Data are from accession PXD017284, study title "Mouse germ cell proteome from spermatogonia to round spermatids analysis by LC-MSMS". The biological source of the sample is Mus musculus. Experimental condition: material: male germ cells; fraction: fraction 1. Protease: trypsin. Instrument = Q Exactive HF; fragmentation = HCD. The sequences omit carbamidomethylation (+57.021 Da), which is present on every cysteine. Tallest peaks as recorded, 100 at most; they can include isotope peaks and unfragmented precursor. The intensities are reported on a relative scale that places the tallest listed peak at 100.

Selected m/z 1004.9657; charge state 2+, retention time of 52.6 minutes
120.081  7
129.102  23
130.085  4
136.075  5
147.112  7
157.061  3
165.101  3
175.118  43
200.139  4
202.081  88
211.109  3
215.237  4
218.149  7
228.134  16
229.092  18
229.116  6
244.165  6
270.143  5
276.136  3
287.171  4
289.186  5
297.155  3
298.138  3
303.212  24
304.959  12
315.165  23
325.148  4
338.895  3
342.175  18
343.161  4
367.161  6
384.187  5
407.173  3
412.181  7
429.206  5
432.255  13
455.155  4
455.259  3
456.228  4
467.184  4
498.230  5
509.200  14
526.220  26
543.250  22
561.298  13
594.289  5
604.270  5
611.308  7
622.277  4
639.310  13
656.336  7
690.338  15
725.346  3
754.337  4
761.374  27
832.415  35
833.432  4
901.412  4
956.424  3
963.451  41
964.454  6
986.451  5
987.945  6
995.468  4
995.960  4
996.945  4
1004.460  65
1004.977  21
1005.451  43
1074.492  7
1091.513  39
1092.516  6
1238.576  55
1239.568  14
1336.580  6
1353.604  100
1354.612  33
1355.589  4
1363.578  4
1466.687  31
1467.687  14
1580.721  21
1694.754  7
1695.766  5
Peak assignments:
1353.604 → y11
202.081 → b2
1238.576 → y10
175.118 → y1
963.451 → y8
1091.513 → y9
832.415 → y7
1354.612 → y11 M+1
1466.687 → y12
761.374 → y6
526.220 → b5-17
303.212 → y2
315.165 → b3
543.250 → b5
1580.721 → y13
229.092 → internal NN
342.175 → internal NLN
228.134 → internal NL
690.338 → y5
1467.687 → y12 M+1
561.298 → y4
432.255 → y3
639.310 → b6-17
656.336 → b6
412.181 → b4-17
120.081 → imm. F
1074.492 → y9-17
1336.580 → y11-17
1092.516 → y9 M+1
229.116 → internal ID
964.454 → y8 M+1
429.206 → b4
200.139 → internal NL-28
287.171 → a3
343.161 → internal NID
754.337 → b7-17
297.155 → b3-18
455.259 → internal LNNI
407.173 → internal FQM
298.138 → b3-17
Proposed peptide: SNLNNIDFQMAAEEEKR
Est. probability: 0.99
Mods: none | Calculated monoisotopic mass: 2007.9320 Da | Mass error: -7.5 ppm | Cleavages seen: 15 of 16 | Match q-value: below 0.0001 | From protein: Adenylosuccinate lyase (Adsl, P54822) | Residues: 67-83 | Observed mass: 2007.917 Da | Order not fixed by the main ion series: S1-N2